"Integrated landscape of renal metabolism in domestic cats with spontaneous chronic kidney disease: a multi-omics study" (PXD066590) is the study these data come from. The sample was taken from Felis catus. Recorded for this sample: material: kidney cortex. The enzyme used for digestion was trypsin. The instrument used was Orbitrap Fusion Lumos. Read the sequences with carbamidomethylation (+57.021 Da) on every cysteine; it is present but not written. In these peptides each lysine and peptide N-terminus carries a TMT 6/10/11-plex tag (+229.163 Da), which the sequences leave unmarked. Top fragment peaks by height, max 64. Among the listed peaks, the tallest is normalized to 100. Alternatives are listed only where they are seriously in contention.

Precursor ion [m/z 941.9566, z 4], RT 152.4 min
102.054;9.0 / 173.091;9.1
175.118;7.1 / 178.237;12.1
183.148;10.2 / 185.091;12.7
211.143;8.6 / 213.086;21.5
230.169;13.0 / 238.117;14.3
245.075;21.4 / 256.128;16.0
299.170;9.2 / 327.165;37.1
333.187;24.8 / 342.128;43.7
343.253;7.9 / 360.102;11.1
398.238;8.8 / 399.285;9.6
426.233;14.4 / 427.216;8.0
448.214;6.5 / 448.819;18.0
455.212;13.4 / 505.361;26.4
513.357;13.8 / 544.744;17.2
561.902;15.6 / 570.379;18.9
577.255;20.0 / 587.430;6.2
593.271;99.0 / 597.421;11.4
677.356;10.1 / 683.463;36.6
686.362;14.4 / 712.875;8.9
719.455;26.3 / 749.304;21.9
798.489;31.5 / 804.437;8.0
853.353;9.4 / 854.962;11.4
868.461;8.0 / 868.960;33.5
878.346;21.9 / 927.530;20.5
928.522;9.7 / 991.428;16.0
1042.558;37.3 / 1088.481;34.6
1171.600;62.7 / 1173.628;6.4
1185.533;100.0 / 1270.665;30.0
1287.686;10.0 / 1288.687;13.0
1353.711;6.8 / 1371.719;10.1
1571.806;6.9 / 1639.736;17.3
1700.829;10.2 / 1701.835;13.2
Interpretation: LGLGIDEDEVTAEEPSAAVPDEIPPLEGDEDASR, 99%
Molecular formula: C157[13C]4H255N38[15N]O64
Monoisotopic mass: 3763.8003 Da
Mass error: -0.8 ppm
Explained intensity: 76%
Cleavages seen: 22 of 33
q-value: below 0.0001
Organism: Felis catus
Stretches of unproven order: G2-L3, A12-E13, P15-V19, P20-I23, G28-D29, A32-S33
Peak annotations:
102.054	immonium E
173.091	TA internal
175.118	y1
183.148	IP-CO internal
185.091	PS internal
211.143	IP internal
213.086	PD internal
230.169	cleaved tag
238.117	PSA-H2O internal
245.075	DE internal
256.128	PSA internal
327.165	PSAA internal
333.187	y3
342.128	PDE internal
343.253	b1
360.102	DED internal
426.233	PSAAV internal
448.214	y4
455.212	PDEI internal
513.357	b3
544.744	y10 2+
570.379	b4
577.255	y5
593.271	y11 2+
683.463	b5
749.304	y7
798.489	b6
878.346	y8
927.530	b7
991.428	y9
1042.558	b8
1088.481	y10
1171.600	b9
1185.533	y11
1270.665	b10
1353.711	b11-H2O
1371.719	b11
1571.806	b13
1639.736	y15
1700.829	b14
1701.835	b14 M+1